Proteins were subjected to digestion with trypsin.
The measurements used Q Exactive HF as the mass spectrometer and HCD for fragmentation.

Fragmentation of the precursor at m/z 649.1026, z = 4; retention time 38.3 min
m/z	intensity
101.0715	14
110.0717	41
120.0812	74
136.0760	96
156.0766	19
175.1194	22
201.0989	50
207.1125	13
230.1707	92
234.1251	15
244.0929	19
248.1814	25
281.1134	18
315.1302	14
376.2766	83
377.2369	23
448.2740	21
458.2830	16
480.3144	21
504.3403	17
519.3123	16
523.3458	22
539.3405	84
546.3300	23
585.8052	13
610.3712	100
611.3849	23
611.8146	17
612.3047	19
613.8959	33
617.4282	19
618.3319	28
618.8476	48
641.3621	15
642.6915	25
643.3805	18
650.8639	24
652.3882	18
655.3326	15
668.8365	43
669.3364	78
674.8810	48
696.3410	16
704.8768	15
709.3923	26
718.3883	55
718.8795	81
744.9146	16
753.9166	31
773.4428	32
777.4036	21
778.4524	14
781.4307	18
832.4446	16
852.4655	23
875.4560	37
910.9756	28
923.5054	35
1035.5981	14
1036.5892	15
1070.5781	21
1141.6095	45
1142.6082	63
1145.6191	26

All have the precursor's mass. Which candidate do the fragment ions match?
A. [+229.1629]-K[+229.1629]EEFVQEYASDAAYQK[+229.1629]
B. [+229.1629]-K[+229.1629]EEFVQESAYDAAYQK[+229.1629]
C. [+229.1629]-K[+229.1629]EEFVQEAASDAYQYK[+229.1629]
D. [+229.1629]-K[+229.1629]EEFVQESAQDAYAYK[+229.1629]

D, which is [+229.1629]-K[+229.1629]EEFVQESAQDAYAYK[+229.1629]. Counting the matched b and y ions gives 4 for A, 6 for B, 4 for C and 9 for D.

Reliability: high, 99%
Labelled peaks:
610.3712 y(3)
136.0760 Imm-Y
230.1707 intact tag
539.3405 y(2)
376.2766 y(1)
120.0812 Imm-F
674.8810 b(7)++
875.4560 b(11)++
773.4428 y(4)
753.9166 b(9)++
910.9756 b(12)++
709.3923 b(8)-H2O++
546.3300 b(5)++
744.9146 b(9)-H2O++
315.1302 int. AQD
101.0715 Imm-Q